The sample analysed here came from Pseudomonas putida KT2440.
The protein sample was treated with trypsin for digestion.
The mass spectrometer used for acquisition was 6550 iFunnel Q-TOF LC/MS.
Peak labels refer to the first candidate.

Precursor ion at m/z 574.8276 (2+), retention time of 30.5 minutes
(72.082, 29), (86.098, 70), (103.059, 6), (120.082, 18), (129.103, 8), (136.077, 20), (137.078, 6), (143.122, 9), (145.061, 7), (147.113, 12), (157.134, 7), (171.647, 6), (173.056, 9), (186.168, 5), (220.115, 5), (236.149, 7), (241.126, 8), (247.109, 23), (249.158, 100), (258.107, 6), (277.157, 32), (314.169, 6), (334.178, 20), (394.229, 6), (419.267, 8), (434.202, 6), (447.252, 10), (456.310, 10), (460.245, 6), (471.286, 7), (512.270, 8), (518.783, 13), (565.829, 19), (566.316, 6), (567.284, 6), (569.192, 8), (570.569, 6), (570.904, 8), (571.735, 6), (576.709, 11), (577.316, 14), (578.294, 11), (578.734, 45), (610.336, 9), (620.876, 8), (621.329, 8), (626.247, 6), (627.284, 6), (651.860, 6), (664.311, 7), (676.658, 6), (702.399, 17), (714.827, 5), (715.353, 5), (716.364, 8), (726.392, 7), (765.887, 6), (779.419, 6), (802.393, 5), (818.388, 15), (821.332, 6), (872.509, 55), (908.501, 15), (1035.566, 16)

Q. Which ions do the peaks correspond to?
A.
ion	m/z
Imm-L/I	86.098
y1-H2O	129.103
Imm-Y	136.077
y1	147.113
a2	249.158
b2	277.157
internal EIA	314.169
b3	334.178
a4	419.267
b4	447.252
precursor-H2O^2	565.829
precursor-NH3^2	566.316
y6	702.399
y8	872.509
y9	1035.566

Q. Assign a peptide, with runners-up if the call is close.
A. LYGIEIAELK 99%